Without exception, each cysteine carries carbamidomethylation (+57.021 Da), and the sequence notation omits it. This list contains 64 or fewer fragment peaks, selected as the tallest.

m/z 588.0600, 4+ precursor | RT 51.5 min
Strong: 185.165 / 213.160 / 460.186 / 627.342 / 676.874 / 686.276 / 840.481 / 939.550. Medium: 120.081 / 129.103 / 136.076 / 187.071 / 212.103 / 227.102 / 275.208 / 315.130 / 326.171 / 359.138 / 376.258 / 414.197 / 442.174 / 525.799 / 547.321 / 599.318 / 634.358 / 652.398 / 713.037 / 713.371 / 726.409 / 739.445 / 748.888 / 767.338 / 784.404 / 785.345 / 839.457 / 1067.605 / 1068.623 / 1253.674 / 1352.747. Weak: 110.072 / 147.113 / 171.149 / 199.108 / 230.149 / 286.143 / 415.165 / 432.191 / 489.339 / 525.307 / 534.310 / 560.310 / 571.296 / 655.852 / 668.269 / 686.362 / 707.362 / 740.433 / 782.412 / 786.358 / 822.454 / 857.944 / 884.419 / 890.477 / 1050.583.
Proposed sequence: LVPNM(+15.99)TPEVVGEQVTSYLTKK (very likely)
Mods: oxidation on M5 | Molecular formula: C104H173N25O34S | Error: -8.0 ppm | Matched intensity: 71% | From protein: Cytosolic non-specific dipeptidase (CNDP2, Q96KP4) | Location: 344-364 | Protein's organism: Homo sapiens | Precursor neutral mass: 2348.211 Da
Marked peaks: 147.113 (y1), 275.208 (y2), 376.258 (y3), 489.339 (y4), 652.398 (y5), 739.445 (y6), 840.481 (y7), 939.550 (y8), 1067.605 (y9), 534.310 (y9++), 1253.674 (y11), 627.342 (y11++), 1352.747 (y12), 676.874 (y12++), 726.409 (y13++), 839.457 (y15++), 713.037 (y19+++), 213.160 (b2), 571.296 (b5), 129.103 (y1-H2O), 1050.583 (y9-NH3), 525.307 (y9-H2O++), 525.799 (y9-NH3++), 782.412 (y14-NH3++), 185.165 (a2), 187.071 (int GE), 199.108 (int TP), 212.103 (int PN), 227.102 (int PE), 230.149 (int TK), 315.130 (int GEQ), 326.171 (int PEV), 359.138 (int PNM(+15.99)), 414.197 (int VGEQ), 460.186 (int PNM(+15.99)T), 136.076 (imm(Y)), 713.371 (y19+++ M+1)

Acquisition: Sample origin: Homo sapiens. enzyme=trypsin. Fragmentation | HCD.